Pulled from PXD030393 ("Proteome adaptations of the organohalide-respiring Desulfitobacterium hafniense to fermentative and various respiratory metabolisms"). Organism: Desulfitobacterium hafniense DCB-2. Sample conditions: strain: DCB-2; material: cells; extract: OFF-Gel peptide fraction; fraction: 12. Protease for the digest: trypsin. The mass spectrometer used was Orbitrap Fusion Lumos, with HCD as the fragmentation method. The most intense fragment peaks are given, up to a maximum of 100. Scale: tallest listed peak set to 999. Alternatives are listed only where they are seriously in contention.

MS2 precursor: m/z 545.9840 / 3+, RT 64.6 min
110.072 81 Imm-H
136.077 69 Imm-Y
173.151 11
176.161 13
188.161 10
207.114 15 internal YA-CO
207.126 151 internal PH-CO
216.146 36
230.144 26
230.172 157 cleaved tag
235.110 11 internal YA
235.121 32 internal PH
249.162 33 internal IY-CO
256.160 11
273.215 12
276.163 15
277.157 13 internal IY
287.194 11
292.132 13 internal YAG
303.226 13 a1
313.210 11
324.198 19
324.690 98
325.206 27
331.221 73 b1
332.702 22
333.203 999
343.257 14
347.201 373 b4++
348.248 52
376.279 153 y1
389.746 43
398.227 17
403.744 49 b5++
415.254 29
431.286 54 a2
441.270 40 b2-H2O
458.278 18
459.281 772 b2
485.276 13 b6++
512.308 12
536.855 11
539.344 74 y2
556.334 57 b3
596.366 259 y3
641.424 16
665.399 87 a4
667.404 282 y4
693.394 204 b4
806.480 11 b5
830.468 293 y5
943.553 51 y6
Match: [+229.1629]-TQPHIYAGYK[+229.1629]
Confidence in the match: confident
Mods: a TMT 6/10/11-plex tag on the N-terminus and a TMT 6/10/11-plex tag on K10
Molecular formula: C71[13C]8H120N16[15N]2O19
Calculated monoisotopic mass: 1634.9186 Da
Error: +7.1 ppm
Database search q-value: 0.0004
From protein: Oligopeptidase F (Dhaf_3050, B8G012)
Organism: Desulfitobacterium hafniense
Order not shown by the fragments: none